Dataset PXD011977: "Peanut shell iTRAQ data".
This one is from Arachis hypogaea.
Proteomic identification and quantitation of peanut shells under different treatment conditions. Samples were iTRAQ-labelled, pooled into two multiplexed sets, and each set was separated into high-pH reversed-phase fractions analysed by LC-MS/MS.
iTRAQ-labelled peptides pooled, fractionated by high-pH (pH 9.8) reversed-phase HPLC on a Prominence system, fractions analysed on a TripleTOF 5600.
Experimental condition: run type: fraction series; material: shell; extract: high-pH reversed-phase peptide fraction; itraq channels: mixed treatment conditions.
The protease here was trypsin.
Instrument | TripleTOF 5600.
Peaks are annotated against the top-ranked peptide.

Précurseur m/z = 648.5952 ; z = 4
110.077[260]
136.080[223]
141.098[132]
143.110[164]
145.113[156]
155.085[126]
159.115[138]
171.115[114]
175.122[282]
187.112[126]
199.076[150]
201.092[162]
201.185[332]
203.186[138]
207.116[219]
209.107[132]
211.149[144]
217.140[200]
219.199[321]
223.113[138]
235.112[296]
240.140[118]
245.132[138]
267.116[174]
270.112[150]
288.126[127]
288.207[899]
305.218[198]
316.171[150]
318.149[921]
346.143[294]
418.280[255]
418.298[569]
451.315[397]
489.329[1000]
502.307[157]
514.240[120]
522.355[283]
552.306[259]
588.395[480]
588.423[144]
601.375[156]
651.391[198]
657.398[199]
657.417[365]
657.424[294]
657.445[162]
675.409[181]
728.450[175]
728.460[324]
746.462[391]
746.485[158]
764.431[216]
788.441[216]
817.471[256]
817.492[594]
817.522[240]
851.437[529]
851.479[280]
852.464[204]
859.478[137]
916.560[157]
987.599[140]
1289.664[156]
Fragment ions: 451.32 y1, 522.36 y2, 651.39 y3, 788.44 y4, 859.48 y5, 552.31 y7(2+), 1289.66 y9, 418.30 b1, 489.33 b2, 588.40 b3, 746.46 b5, 817.49 b6, 916.56 b7, 987.60 b8, 657.42 b4-H2O, 728.46 b5-H2O
Potential peptides:
1. [iTRAQ8plex]-LAVSAAVAESVADPFAHEAK[iTRAQ8plex] (confidence 99%)
Chemical formula: C102[13C]14H187N29[15N]2O35; Theoretical neutral mass: 2590.4216 Da; Precursor mass error: -27.0 ppm; Explained intensity: 34%; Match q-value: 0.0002; Precursor neutral mass: 2590.352 Da; Order not shown by the fragments: S4-A5, E9-V11, A12-D13, P14-F15